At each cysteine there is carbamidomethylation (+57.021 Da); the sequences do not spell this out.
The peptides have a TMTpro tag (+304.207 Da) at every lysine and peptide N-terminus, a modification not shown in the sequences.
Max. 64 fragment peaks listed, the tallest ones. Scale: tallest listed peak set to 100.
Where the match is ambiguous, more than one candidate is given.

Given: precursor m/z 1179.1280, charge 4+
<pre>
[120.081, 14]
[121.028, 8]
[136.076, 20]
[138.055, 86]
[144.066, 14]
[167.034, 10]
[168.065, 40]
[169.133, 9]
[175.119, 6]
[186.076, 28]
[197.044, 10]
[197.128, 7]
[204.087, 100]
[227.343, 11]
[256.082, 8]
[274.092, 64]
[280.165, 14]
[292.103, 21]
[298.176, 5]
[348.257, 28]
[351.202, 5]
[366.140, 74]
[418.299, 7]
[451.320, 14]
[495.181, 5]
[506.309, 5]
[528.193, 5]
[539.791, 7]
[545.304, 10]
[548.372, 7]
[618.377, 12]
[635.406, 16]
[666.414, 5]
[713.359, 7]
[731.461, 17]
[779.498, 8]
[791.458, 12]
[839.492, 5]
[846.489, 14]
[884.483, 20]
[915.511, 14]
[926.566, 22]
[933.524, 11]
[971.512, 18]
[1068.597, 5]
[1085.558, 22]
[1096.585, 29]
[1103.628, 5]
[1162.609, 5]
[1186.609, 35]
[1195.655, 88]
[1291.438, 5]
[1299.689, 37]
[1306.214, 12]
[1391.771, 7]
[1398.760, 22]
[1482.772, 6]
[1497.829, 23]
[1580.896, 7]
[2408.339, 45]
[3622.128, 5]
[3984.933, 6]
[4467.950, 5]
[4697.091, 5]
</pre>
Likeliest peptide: LAELN(+0.98)SYVPVTAYTGPLVEDFLSGFQVVVLTNSPLEEQLR 90%
Mods: deamidation on N5
Calculated monoisotopic mass: 4712.4801 Da
Explained intensity: 37%
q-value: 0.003
Source protein: Ubiquitin-like modifier-activating enzyme 1 (Uba1, Q5U300)
Protein positions: 135-174
Taxon: Rattus norvegicus
Order taken from the database: A2-E3, P9-V10, T11-V27, P34-E36, E37-L39
What each peak is: 175.119 y(1), 545.304 y(4), 884.483 y(7), 971.512 y(8), 1085.558 y(9), 1186.609 y(10), 1299.689 y(11), 1398.760 y(12), 1497.829 y(13), 418.299 b(1), 618.377 b(3), 731.461 b(4), 846.489 b(5), 933.524 b(6), 1096.585 b(7), 1195.655 b(8), 1391.771 b(10), 915.511 b(6)-H2O, 280.165 int(PVT-H2O), 298.176 int(PVT), 120.081 imm. F, 136.076 imm. Y

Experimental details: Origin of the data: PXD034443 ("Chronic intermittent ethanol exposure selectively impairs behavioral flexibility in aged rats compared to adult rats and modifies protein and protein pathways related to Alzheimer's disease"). This sample is of Rattus norvegicus origin. Experimental condition: material: hippocampus; time: aged (70 weeks old at start); tmt mix: ethanol gavage and water gavage rats; fraction: 11. enzyme=trypsin. Measured on Q Exactive HF.